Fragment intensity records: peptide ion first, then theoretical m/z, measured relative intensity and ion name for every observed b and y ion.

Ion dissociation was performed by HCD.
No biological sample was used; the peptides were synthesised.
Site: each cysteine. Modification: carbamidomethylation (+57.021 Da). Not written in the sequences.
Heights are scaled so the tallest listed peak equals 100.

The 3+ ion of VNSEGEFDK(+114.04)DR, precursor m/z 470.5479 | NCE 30
175.119[25%] [y1]
214.119[32%] [b2]
266.646[2%] [y3^2]
290.146[31%] [y2]
301.151[6%] [b3]
324.159[3%] [y4^2]
397.693[27%] [y5^2]
462.215[9%] [y6^2]
490.725[18%] [y7^2]
532.284[57%] [y3]
555.247[5%] [y8^2]
598.763[23%] [y9^2]
616.257[5%] [b6]
618.262[3%] [b10^2]
647.311[92%] [y4]
655.784[7%] [y10^2]
794.379[97%] [y5]
923.422[26%] [y6]
980.443[100%] [y7]
1109.486[17%] [y8]

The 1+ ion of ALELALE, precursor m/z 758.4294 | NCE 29
148.060[1%] [y1]
185.128[13%] [b2]
261.145[7%] [y2]
314.171[41%] [b3]
332.182[4%] [y3]
427.255[37%] [b4]
445.266[9%] [y4]
498.292[100%] [b5]
574.308[4%] [y5]
611.376[41%] [b6]

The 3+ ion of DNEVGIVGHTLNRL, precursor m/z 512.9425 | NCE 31
132.102[20%] [y1]
230.077[37%] [b2]
359.120[20%] [b3]
511.809[10%] [y9^2]
515.330[8%] [y4]
540.320[100%] [y10^2]
589.854[44%] [y11^2]
654.375[22%] [y12^2]
1079.632[3%] [y10]

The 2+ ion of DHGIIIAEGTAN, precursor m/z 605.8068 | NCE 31
133.061[100%] [y1]
204.098[62%] [y2]
253.093[22%] [b2]
305.146[8%] [y3]
310.115[22%] [b3]
325.187[3%] [b6^2]
360.706[15%] [b7^2]
362.167[14%] [y4]
423.199[57%] [b4]
425.227[29%] [b8^2]
453.738[14%] [b9^2]
491.210[11%] [y5]
504.261[15%] [b10^2]
536.283[81%] [b5]
548.293[2%] [y11^2]
562.247[10%] [y6]
649.367[86%] [b6]
675.331[3%] [y7]
720.404[80%] [b7]
849.446[47%] [b8]
906.468[35%] [b9]
1007.516[23%] [b10]
1078.553[10%] [b11]